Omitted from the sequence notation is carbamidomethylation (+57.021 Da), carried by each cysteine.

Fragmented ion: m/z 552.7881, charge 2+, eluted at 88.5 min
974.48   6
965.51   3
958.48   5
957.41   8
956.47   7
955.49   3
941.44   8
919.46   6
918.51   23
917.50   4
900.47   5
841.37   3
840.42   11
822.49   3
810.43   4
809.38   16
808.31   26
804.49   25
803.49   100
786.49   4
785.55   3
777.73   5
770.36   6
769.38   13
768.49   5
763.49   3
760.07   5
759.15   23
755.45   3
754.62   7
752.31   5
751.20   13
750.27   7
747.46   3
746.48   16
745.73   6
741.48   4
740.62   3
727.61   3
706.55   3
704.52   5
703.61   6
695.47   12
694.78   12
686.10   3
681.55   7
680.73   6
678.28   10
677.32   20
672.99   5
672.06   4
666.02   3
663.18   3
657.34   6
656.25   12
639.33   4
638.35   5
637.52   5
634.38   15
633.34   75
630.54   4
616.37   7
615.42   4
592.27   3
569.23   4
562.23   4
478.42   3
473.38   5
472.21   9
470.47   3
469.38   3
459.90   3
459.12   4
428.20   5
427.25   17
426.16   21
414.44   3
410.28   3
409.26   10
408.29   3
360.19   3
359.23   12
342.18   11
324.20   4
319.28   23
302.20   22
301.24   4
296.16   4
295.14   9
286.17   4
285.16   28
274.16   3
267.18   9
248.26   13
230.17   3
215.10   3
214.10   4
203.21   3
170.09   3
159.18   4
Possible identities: {"WDGINSLATK": "very strong"}
Modified residues: none
Calculated mass: 1103.5611 Da
Precursor mass error: +0.5 ppm
Intensity explained: 52%
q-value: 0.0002
From protein: Uncharacterized protein (B9G79_00790, A0A1Z3N447)
Taxon: Bdellovibrio bacteriovorus
Precursor neutral mass: 1103.562 Da
Residues the ladder does not order: N5-L7, T9-K10
Ion assignments: 248.26 = y2; 319.28 = y3; 633.34 = y6; 746.48 = y7; 803.49 = y8; 918.51 = y9; 302.20 = b2; 359.23 = b3; 472.21 = b4; 230.17 = y2-H2O; 301.24 = y3-H2O; 615.42 = y6-H2O; 616.37 = y6-NH3; 785.55 = y8-H2O; 285.16 = b2-NH3; 342.18 = b3-NH3; 656.25 = b6-NH3; 768.49 = b7-H2O; 769.38 = b7-NH3; 840.42 = b8-NH3; 941.44 = b9-NH3; 274.16 = a2; 360.19 = b3 13C; 634.38 = y6 13C; 657.34 = b6-NH3 13C; 747.46 = y7 13C; 770.36 = b7-NH3 13C; 804.49 = y8 13C; 841.37 = b8-NH3 13C; 919.46 = y9 13C

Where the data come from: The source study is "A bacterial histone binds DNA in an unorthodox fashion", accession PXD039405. Conditions of this sample: organism: Bdellovibrio bacteriovorus; material: cells; extract: sucrose gradient top fraction (soluble cytosolic proteins); method: LTQ Orbitrap Velos, CID, 120 min stepped gradient. Protein cleavage by trypsin. These are CID spectra. Fragments were measured at unit resolution, so match them within 0.5 m/z.